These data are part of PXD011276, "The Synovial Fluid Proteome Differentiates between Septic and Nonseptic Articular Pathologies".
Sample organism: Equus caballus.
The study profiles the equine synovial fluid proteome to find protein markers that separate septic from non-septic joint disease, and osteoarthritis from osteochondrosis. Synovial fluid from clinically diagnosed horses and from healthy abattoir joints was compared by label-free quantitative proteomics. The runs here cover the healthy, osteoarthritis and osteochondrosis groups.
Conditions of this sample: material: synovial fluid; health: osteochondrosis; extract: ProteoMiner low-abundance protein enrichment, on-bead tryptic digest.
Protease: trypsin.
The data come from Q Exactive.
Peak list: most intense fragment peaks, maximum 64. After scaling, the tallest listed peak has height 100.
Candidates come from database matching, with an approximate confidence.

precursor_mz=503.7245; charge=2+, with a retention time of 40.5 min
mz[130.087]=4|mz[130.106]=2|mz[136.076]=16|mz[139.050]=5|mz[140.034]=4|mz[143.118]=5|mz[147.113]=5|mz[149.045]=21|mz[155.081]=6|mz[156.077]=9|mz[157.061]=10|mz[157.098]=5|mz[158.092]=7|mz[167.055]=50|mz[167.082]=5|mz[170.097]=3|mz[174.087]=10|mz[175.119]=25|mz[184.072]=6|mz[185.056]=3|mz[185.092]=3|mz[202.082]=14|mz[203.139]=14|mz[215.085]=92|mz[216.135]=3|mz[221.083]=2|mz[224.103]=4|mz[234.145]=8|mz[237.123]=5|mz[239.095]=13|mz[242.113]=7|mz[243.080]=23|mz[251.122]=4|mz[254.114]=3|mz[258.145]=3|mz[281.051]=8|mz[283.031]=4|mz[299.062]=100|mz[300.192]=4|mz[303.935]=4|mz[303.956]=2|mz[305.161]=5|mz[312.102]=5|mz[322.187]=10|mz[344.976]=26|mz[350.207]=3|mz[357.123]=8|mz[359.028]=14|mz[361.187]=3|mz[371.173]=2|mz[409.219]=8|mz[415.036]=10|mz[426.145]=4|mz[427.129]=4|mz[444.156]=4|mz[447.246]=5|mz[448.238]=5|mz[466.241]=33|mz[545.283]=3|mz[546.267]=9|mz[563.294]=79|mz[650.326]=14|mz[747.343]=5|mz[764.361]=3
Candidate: C[Pyro-carbamidomethyl]VNSPGSFR (moderate)
Ion assignments: {"internal-PG": 155.081, "internal-SP-CO": 157.098, "y1-NH3": 158.092, "internal-SP-H2O": 167.082, "internal-NS-CO": 174.087, "y1": 175.119, "internal-NS-H2O": 184.072, "internal-SP": 185.092, "internal-NS": 202.082, "a2": 215.085, "internal-SPG-H2O": 224.103, "internal-SPG": 242.113, "b2": 243.080, "y2-NH3": 305.161, "y2": 322.187, "b3": 357.123, "y3": 409.219, "b4-H2O": 426.145, "b4-NH3": 427.129, "b4": 444.156, "y4": 466.241, "y5-H2O": 545.283, "y5-NH3": 546.267, "y5": 563.294, "y6": 650.326, "y7-NH3": 747.343}